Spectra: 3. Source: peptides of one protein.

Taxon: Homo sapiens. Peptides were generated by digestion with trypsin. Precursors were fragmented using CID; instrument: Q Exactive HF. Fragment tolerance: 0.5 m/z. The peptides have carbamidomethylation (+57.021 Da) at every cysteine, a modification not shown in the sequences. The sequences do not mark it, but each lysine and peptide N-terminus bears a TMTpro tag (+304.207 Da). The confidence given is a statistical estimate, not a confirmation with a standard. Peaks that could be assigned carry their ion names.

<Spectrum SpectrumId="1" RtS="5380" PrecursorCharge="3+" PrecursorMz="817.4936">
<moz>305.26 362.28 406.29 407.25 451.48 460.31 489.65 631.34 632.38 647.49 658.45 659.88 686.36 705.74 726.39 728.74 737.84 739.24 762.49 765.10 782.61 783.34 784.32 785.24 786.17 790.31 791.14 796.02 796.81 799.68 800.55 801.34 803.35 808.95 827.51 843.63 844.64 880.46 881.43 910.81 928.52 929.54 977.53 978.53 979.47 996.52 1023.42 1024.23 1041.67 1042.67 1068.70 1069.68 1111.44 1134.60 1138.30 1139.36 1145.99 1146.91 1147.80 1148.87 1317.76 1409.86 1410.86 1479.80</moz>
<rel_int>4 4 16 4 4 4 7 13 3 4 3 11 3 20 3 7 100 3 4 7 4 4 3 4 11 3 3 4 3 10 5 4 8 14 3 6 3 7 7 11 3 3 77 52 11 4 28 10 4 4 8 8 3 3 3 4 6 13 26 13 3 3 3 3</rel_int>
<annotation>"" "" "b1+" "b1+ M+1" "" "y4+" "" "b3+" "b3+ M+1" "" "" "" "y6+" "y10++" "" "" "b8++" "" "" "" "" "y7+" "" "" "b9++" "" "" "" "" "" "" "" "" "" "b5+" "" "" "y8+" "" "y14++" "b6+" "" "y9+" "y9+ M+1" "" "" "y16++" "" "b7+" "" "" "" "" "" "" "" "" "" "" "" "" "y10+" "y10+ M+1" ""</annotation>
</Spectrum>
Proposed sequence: TPQPVTIKPPPPEVVSR [firm]

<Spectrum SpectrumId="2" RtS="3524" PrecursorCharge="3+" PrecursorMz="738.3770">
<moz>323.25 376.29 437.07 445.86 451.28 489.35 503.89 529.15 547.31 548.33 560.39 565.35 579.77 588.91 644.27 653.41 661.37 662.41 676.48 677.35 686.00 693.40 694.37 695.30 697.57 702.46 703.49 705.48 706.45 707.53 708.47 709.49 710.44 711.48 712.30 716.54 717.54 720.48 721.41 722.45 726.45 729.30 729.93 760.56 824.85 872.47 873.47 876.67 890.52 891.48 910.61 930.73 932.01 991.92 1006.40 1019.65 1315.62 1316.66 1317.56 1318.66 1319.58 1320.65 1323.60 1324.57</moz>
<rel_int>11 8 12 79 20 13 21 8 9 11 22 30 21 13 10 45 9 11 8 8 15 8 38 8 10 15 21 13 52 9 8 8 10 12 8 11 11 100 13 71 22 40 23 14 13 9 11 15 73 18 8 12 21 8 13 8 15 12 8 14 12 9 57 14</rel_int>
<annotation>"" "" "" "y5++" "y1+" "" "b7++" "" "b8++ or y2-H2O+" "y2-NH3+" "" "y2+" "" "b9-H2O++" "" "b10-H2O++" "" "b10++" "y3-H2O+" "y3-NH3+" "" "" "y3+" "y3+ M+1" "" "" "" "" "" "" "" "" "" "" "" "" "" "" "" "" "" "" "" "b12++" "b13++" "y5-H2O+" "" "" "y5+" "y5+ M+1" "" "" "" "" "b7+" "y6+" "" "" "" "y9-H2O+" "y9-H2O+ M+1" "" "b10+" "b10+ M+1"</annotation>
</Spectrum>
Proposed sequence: QSGDGQESTEPVENK [firm]

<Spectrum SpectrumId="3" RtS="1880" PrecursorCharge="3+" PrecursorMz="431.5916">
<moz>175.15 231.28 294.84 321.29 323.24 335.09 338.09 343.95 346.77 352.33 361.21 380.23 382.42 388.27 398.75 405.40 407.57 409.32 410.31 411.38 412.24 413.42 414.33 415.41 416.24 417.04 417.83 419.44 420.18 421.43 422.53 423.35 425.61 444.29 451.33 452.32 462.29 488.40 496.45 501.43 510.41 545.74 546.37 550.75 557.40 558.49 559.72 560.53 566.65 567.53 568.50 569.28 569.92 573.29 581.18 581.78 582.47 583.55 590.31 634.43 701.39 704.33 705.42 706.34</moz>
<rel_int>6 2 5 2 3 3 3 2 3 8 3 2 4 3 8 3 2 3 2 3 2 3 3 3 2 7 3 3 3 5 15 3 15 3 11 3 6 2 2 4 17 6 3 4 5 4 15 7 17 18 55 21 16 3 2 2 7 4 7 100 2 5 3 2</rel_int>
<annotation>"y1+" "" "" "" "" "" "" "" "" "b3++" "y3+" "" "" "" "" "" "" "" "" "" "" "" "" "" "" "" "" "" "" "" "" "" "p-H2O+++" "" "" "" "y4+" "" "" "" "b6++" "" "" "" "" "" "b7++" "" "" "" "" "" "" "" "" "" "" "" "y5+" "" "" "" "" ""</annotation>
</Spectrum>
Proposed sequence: RLEQTSVR [firm]

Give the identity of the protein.
Protein CASC3 (CASC3, O15234).

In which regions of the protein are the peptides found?
QSGDGQESTEPVENK (147-161), RLEQTSVR (353-360), TPQPVTIKPPPPEVVSR (684-700).

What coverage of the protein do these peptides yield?
Residues covered: 40; residues in the protein: 703; coverage: 6%.